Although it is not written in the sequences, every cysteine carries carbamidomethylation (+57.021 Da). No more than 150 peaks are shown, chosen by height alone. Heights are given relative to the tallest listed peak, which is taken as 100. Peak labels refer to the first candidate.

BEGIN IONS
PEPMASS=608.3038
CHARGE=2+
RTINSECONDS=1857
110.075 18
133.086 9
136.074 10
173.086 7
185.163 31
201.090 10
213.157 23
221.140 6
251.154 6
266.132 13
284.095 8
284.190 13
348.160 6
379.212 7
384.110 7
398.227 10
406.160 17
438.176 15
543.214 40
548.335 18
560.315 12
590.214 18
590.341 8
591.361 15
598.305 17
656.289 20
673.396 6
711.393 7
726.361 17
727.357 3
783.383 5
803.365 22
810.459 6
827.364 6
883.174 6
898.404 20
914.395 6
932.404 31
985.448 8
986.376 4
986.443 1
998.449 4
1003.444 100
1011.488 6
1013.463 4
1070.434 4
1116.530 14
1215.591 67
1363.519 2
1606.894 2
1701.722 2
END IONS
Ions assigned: y4 (406.16) | y5 +H (543.21) | y6 +L (656.29) | y7 +F (803.37) | y8 +E (932.40) | y9 +A (1003.44) | y10 +L (1116.53) | b2 +VL (213.16) | b3 +A (284.19) | b5 +EF (560.32) | b6 +L (673.40) | b7 +H (810.46) | y8-H2O (914.40) | y9-H2O (985.45) | a2 (185.16) | p (1215.59) | y9-H2O 13C (986.44)
Likeliest peptide: VLAEFLHQGDS (confidence 99%)
Molecular formula: C54H82N14O18 | Precursor error: -0.1 ppm | Share of listed intensity explained: 58% | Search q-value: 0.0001 | Precursor neutral mass: 1214.593 Da

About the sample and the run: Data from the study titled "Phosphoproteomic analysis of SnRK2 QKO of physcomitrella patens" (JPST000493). Sample details: organism: Physcomitrella patens. Digestion protease: trypsin. Note that the instrument was TripleTOF 5600.